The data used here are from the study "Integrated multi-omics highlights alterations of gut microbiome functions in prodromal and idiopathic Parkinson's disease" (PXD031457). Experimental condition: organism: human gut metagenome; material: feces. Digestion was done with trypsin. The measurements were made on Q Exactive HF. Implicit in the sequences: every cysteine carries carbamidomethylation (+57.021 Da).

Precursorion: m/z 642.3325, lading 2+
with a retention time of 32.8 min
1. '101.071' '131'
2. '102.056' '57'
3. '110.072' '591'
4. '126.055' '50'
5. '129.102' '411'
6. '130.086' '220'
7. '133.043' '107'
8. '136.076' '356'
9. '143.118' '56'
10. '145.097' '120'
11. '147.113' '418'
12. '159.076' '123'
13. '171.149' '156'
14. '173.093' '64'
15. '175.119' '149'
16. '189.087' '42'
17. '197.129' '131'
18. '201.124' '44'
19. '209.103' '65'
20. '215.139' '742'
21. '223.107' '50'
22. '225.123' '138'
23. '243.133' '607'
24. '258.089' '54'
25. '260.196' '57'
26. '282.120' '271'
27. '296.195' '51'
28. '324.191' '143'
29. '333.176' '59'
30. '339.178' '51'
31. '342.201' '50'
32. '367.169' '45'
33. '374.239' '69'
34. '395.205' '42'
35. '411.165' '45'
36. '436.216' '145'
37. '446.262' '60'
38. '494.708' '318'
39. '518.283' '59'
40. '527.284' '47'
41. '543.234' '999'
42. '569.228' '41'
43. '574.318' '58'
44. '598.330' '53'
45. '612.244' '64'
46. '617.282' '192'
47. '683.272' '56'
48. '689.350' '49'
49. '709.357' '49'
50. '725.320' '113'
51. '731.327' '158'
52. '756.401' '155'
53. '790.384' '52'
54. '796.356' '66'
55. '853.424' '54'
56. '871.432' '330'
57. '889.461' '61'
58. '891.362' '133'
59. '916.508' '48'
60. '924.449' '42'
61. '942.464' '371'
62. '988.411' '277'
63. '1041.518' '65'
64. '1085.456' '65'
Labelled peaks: 147.113 y1 +K, 260.196 y2 +I, 374.239 y3 +N, 598.330 y5 +SH, 756.401 y7 +GT, 871.432 y8 +N(+0.98), 436.216 y8++, 942.464 y9 +A, 243.133 b2 +EL, 342.201 b3 +V, 129.102 y1-H2O, 130.086 y1-NH3, 924.449 y9-H2O, 225.123 b2-H2O, 324.191 b3-H2O, 102.056 a1, 215.139 a2, 159.076 internal GT, 189.087 internal TS, 110.072 imm H
Match: ELVAN(+0.98)GTSHNIK (99%)
Formula: C54H90N16O20; Theoretical neutral mass: 1282.6517 Da; Mass error: -1.0 ppm; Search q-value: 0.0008; Order not shown by the fragments: E1-L2, G6-T7, S8-H9